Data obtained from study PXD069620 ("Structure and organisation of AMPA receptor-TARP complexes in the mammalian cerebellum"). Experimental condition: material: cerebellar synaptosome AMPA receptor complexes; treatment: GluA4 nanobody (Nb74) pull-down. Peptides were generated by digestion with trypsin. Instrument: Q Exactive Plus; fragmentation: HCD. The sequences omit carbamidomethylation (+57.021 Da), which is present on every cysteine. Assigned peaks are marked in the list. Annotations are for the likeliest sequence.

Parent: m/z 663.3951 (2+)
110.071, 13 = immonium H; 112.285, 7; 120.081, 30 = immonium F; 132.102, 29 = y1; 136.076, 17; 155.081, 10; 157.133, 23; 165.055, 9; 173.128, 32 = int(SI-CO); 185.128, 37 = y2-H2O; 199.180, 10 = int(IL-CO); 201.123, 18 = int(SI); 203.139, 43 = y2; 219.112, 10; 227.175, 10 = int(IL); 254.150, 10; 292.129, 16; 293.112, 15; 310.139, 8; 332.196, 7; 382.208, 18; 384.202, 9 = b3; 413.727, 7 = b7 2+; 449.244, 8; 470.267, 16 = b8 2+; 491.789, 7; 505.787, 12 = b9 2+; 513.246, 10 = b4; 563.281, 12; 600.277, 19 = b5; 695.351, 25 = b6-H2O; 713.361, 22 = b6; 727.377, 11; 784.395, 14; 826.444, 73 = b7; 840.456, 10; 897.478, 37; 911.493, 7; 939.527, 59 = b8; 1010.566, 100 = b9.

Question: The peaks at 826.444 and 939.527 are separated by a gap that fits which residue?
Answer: Difference 113.083, in line with leucine or isoleucine (L/I) (residue mass 113.084).

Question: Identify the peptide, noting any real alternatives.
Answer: VFHESILLAIAL, 99%

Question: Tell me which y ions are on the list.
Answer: y1 and y2.

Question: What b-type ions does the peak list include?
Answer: b3, b4, b5, b6, b7, b8 and b9.

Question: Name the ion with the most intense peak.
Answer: The ion b9 gives the peak at m/z 1010.566; it corresponds to the first 9 residues (VFHESILLA), charge 1+.